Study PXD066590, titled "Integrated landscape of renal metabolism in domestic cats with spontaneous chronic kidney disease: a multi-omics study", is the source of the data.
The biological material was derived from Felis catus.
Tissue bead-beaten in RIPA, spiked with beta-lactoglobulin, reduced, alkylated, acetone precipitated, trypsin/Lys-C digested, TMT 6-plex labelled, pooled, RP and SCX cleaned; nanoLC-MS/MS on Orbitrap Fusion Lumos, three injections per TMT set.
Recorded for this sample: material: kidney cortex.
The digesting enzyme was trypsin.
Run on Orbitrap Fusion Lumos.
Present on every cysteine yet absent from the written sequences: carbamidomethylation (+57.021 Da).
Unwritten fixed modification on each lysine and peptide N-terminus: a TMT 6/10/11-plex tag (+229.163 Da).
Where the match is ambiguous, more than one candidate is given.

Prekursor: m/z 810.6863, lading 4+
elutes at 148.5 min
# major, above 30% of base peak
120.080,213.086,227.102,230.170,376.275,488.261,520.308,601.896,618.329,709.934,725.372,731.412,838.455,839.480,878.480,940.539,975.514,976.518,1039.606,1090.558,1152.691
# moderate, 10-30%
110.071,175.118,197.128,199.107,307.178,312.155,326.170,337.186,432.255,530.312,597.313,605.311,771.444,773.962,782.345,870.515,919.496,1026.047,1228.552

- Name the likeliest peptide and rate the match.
  #1 DVSSLFPDVVNCMQTDNLELKK (confidence 99%)

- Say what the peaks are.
  immonium F: 120.080
internal-PD: 213.086
intact tag: 230.170
internal-PDV: 312.155
y1: 376.275
y6(2+): 601.896
b4: 618.329
y8(2+): 709.934
b5: 731.412
y9(2+): 773.962
y10(2+): 839.480
b6: 878.480
y11(2+): 919.496
y12(2+): 976.518
y13(2+): 1026.047
b8: 1090.558